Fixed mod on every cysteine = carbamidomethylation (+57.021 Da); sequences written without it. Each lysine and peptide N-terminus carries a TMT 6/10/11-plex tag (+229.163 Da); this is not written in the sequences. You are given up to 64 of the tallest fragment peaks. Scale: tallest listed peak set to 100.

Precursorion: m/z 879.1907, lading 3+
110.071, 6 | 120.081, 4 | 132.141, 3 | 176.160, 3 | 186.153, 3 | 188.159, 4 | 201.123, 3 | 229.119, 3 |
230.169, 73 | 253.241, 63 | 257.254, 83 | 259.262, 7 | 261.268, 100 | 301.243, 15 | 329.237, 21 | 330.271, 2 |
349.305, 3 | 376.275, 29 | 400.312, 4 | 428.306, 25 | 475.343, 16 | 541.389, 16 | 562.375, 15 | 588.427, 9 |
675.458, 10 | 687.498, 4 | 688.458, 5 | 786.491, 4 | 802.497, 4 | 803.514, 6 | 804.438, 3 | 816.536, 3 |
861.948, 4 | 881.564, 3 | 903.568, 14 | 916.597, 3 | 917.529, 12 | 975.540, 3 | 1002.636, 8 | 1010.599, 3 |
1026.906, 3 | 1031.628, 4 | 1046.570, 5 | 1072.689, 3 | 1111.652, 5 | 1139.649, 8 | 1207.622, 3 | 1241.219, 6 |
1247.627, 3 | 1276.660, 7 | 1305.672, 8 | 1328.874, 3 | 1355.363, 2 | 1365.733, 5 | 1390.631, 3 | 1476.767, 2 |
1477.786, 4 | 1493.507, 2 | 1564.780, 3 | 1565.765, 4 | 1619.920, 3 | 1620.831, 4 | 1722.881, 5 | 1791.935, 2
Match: VVLFNDETEKVSEVLVK
Confidence: secure
Also possible: none close
Precursor mass error: +1.9 ppm | Bond coverage: 15 of 16 | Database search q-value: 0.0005 | Stretches of unproven order: T8-E9
Ion assignments:
imm F	120.081
cleaved tag	230.169
a1	301.243
b1	329.237
y1	376.275
a2	400.312
b2	428.306
y2	475.343
b3	541.389
y3	588.427
y4	687.498
b4	688.458
y10-H2O 2+	786.491
b5	802.497
y5	816.536
y6	903.568
b6	917.529
y7	1002.636
b7	1046.570
b9	1276.660

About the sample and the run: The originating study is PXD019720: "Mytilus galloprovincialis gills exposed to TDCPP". The analysed material came from Mytilus galloprovincialis. Recorded for this sample: run type: fraction series; material: gills; mixed conditions: control, solvent control (acetone) and TDCPP 10 µg/L at 7 and 28 days; extract: high pH reversed-phase peptide fraction; fraction: fraction 5. The digestion used trypsin. Instrument of acquisition: LTQ Orbitrap Elite.